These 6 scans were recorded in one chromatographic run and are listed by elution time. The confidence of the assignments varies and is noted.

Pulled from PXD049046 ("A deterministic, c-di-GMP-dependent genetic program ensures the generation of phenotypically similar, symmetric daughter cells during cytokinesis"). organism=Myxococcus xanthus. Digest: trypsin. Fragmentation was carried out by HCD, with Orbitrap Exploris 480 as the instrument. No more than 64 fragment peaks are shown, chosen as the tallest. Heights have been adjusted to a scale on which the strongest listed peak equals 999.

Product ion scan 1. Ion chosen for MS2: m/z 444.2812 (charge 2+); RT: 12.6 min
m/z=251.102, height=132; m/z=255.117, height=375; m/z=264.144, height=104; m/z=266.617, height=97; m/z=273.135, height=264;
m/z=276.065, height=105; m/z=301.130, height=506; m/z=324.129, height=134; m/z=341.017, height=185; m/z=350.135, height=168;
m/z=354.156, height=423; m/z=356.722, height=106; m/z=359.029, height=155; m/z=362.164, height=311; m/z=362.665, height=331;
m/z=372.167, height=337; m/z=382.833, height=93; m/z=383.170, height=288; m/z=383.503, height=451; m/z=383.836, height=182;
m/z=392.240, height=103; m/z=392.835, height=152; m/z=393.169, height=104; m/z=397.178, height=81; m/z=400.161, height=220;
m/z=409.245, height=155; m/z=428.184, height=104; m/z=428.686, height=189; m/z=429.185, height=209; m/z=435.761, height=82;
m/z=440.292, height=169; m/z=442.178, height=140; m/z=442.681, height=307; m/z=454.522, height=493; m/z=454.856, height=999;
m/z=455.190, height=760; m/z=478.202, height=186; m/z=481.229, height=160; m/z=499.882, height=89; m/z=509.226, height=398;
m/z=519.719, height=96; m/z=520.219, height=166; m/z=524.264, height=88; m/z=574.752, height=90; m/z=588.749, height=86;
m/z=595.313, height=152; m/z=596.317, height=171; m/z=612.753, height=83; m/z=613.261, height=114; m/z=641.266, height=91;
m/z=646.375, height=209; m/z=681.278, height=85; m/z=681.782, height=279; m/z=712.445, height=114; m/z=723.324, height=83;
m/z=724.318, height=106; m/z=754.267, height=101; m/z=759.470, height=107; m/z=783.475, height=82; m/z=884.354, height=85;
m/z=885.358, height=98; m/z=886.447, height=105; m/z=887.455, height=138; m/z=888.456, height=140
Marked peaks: 646.375 = y6; 759.470 = y7; 435.761 = precursor-NH3++
Match: KIVDIATK
Match confidence: 90%
Other candidates: none
Calculated monoisotopic mass: 886.5488 Da
Source protein: Putative K(+)-stimulated pyrophosphate-energized sodium pump (hppA, Q93NB7)
Residues: 150-157
Organism: Myxococcus xanthus
Order not shown by the fragments: V3-K8

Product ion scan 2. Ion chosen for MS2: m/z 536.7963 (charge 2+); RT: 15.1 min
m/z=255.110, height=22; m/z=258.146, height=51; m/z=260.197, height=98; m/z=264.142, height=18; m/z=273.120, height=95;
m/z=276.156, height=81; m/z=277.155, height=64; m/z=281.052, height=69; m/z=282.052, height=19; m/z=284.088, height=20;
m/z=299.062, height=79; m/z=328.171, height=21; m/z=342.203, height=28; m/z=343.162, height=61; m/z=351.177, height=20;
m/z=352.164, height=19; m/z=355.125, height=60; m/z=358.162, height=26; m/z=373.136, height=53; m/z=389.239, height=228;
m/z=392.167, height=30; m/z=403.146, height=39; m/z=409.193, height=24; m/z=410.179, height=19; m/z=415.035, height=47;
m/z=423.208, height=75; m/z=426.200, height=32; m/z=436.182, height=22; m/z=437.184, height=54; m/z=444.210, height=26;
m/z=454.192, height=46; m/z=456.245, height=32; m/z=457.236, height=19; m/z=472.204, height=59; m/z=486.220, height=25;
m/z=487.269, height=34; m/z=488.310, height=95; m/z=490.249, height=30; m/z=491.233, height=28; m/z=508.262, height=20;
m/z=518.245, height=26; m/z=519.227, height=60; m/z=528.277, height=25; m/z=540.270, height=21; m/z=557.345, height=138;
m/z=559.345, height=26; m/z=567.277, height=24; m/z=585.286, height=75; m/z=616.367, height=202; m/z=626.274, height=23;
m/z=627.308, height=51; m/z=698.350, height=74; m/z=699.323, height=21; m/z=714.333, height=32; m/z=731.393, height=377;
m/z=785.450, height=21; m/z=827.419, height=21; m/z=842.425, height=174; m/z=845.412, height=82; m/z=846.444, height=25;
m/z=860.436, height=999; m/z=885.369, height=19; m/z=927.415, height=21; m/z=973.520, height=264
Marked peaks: 276.156 = y2; 389.239 = y3; 488.310 = y4; 559.345 = y5; 616.367 = y6; 731.393 = y7; 860.436 = y8; 973.520 = y9; 487.269 = y9++; 342.203 = b3; 585.286 = b6; 258.146 = y2-H2O; 842.425 = y8-H2O; 567.277 = b6-H2O; 343.162 = internal-DGAV; 358.162 = internal-LED; 373.136 = internal-EDGA
Match: VLEDGAVLEK
Match confidence: 99%
Other candidates: none
Calculated monoisotopic mass: 1071.5812 Da
Order not shown by the fragments: E9-K10
Another precursor seems to contribute: TGEDIPITAR, 2+, precursor 536.79. Ions: 403.146 = b4; 557.345 = y5; 785.450 = y7; 827.419 = b8

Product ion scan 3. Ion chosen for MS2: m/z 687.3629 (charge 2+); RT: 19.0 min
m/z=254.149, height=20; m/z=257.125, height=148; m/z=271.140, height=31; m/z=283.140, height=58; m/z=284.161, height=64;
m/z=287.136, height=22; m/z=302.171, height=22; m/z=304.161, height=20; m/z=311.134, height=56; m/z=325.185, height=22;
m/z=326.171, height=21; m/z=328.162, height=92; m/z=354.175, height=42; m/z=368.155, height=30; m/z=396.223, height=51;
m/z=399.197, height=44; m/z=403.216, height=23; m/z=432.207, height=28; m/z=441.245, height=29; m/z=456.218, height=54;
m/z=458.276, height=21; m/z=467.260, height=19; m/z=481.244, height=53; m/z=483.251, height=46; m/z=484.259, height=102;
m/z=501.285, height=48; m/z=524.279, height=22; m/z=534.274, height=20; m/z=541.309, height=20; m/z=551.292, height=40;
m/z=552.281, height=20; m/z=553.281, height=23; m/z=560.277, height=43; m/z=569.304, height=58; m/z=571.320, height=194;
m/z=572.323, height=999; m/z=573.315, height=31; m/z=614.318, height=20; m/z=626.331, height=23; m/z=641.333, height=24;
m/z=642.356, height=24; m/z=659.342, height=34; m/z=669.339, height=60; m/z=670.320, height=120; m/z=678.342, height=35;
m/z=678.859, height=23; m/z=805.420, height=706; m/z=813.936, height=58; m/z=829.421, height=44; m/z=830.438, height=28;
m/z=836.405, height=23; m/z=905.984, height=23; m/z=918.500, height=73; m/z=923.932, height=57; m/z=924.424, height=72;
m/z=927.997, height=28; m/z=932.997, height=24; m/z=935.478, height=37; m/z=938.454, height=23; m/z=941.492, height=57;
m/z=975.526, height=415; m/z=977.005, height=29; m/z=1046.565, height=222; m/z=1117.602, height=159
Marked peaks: 304.161 = y2; 805.420 = y7; 403.216 = y7++; 918.500 = y8; 975.526 = y9; 1046.565 = y10; 1117.602 = y11; 257.125 = b3; 328.162 = b4; 399.197 = b5; 456.218 = b6; 569.304 = b7; 287.136 = y2-NH3; 311.134 = b4-NH3; 551.292 = b7-H2O; 552.281 = b7-NH3; 541.309 = a7; 271.140 = internal-AQA
Match: GAQAAGLPAAYVER
Match confidence: 90%
Other candidates: none
Calculated monoisotopic mass: 1372.7099 Da
Source protein: Gamma-glutamylcyclotransferase (HNV28_26055, A0A7Y4IMA9)
Residues: 155-168
Organism: Myxococcus xanthus
Order not shown by the fragments: G1-Q3, P8-V12, E13-R14

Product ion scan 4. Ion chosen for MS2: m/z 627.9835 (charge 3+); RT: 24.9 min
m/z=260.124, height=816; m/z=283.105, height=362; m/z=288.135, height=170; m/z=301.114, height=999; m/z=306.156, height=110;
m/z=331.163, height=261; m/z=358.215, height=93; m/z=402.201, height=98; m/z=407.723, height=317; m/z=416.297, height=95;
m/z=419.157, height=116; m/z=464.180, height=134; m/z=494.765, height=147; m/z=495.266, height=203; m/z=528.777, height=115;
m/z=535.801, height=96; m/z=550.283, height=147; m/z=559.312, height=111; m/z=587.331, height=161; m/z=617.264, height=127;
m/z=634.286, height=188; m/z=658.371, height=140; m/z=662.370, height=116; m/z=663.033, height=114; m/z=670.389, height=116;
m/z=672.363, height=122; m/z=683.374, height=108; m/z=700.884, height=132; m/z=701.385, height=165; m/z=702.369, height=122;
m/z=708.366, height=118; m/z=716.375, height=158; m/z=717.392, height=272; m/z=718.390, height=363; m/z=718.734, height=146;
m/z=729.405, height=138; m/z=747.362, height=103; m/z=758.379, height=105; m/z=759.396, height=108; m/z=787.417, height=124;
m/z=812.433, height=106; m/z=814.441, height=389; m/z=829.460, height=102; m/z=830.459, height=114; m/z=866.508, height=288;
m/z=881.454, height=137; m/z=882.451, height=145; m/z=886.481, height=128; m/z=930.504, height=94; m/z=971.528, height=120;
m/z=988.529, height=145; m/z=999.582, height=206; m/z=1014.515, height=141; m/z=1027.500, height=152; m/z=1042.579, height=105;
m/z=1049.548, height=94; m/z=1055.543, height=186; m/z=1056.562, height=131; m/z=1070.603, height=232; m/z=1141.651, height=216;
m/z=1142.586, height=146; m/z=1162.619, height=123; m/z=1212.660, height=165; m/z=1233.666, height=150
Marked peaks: 701.385 = y8; 301.114 = b3; 464.180 = b4; 634.286 = b6; 747.362 = b7; 260.124 = y3-H2O; 331.163 = y4-H2O; 402.201 = y5-H2O; 683.374 = y8-H2O; 988.529 = y11-H2O; 494.765 = y11-H2O++; 672.363 = y14-H2O++; 700.884 = y15-H2O++; 283.105 = b3-H2O; 617.264 = b6-NH3; 758.379 = b15-H2O++; 306.156 = internal-PHA; 587.331 = internal-PHAPAI
Match: DGQYGLIEPHAPAIAATGT
Match confidence: 90%
Other candidates: none
Calculated monoisotopic mass: 1880.9268 Da
Order not shown by the fragments: D1-Q3, G5-L6, E8-A11, P12-T19

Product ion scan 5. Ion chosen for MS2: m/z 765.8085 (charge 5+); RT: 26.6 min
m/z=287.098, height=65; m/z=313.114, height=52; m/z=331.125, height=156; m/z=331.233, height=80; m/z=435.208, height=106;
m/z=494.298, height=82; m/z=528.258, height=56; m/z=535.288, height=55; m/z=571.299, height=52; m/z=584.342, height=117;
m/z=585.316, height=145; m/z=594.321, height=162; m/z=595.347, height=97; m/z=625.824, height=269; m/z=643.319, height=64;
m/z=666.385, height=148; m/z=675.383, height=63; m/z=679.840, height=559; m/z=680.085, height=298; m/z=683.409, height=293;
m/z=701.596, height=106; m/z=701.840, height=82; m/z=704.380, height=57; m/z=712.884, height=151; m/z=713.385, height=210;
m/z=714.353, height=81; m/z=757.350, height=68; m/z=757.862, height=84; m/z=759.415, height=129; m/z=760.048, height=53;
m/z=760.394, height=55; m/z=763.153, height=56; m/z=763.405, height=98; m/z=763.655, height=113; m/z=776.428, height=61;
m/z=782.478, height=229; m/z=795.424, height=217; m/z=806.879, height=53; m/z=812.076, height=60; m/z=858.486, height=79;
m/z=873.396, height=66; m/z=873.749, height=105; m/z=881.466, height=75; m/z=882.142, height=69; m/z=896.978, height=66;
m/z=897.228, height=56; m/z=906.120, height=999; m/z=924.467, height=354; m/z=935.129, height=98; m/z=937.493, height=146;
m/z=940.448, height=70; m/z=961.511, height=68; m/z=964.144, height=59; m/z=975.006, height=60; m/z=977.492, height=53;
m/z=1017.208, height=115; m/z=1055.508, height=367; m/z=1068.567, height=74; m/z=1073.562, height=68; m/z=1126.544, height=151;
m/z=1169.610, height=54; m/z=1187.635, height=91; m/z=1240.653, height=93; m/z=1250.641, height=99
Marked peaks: 643.319 = y5; 1073.562 = y9; 881.466 = y24+++; 937.493 = y26+++; 1017.208 = y29+++; 675.383 = b8; 776.428 = b9
Match: VAAPPPAATPAAPAPAAEKPVEKPGHQVTSPFVGTFYR
Match confidence: 60%
Other candidates: none
Another precursor seems to contribute: KQDVLVVGGGDTAMEEATYLAK, 3+, precursor 765.72. Ions: 331.233 = y3; 494.298 = y4; 584.342 = b5; 595.347 = y5; 666.385 = y6; 683.409 = b6; 782.478 = b7; 795.424 = y7; 924.467 = y8; 1055.508 = y9; 1068.567 = b11; 1126.544 = y10; 1169.610 = b12; 1240.653 = b13

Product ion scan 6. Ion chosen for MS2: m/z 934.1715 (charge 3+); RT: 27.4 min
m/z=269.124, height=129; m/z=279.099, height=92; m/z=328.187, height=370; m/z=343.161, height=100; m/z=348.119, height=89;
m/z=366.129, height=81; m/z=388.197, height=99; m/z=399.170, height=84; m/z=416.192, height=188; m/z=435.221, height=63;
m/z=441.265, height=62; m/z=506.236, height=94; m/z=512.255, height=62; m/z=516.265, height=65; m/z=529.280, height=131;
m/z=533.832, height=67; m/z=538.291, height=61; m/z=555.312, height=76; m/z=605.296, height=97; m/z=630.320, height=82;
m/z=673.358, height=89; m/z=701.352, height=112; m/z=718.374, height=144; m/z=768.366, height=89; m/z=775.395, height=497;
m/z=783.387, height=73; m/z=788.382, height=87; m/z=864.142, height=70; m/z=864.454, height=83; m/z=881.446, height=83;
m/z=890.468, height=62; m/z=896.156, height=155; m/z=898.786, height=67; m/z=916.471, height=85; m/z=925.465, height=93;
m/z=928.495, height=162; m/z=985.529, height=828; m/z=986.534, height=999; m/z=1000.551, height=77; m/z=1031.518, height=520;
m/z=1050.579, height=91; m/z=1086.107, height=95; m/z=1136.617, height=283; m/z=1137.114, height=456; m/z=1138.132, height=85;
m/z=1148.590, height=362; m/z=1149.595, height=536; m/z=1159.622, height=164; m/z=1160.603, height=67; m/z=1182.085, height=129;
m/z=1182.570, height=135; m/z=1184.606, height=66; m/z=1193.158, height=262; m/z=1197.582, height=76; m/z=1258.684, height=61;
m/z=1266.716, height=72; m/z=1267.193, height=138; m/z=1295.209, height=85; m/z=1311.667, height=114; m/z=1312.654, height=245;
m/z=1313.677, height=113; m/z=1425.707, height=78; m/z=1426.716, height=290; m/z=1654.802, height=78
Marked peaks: 1031.518 = y10; 516.265 = y10++; 1159.622 = y11; 1258.684 = y12; 1050.579 = y20++; 1086.107 = y21++; 1136.617 = y22++; 1193.158 = y23++; 1295.209 = y25++; 896.156 = y26+++; 269.124 = b3; 416.192 = b4; 529.280 = b5; 630.320 = b6; 701.352 = b7; 916.471 = y9-H2O; 399.170 = b4-NH3; 512.255 = b5-NH3; 1426.716 = b14-NH3; 388.197 = a4; 928.495 = precursor-NH3+++; 1137.114 = y22++ isotope
Match: NPGFITATIDGKEVVVKPGTNMIEAAK
Match confidence: 90%
Other candidates: none
Calculated monoisotopic mass: 2799.4841 Da
Order not shown by the fragments: T8-V15, P18-K27
Another precursor seems to contribute: VIDLNYYPIPTAASSNK, 2+, precursor 933.48. Ions: 328.187 = b3; 435.221 = y4; 555.312 = b5; 718.374 = b6; 775.395 = y8; 881.446 = b7; 985.529 = y10; 1148.590 = y11; 1311.667 = y12; 1425.707 = y13